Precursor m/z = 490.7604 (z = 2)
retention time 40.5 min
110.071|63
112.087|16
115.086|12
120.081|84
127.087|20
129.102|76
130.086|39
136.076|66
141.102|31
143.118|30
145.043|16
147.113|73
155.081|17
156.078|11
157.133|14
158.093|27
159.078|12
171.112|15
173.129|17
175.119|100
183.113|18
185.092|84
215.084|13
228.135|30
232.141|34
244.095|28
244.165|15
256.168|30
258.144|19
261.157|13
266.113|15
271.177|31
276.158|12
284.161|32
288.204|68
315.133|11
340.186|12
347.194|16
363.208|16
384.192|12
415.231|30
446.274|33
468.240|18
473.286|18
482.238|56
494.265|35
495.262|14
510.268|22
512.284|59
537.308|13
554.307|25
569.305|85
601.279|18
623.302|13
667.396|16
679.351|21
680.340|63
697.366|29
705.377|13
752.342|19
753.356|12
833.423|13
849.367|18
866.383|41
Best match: (ac)-AAVQGPPGNK - 0.99
Mods: acetylation on the N-terminus
Bonds covered: 7 of 9
Source protein: Cleavage and polyadenylation specificity factor subunit 5 (732888, Q1HQ96)
Location: 2-11
Protein's organism: Bombyx mori
Order not shown by the fragments: A1-A2, P7-G8
Interpreted peaks:
y1 +K	147.113
y2 +N	261.157
y4 +PG	415.231
y5 +P	512.284
y6 +G	569.305
y7 +Q	697.366
b2 +(ac)-AA	185.092
b3 +V	284.161
y1-H2O	129.102
y1-NH3	130.086
y5-NH3	495.262
y7-NH3	680.340
a3	256.168

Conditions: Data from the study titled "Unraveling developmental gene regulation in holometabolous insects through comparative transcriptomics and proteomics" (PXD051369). Species of origin: Bombyx mori. Conditions of this sample: material: whole animal; time: egg, freshly laid (white); stage: egg. Proteolysis was carried out with trypsin. For these measurements the instrument was Orbitrap Exploris 480 and fragmentation was done by HCD.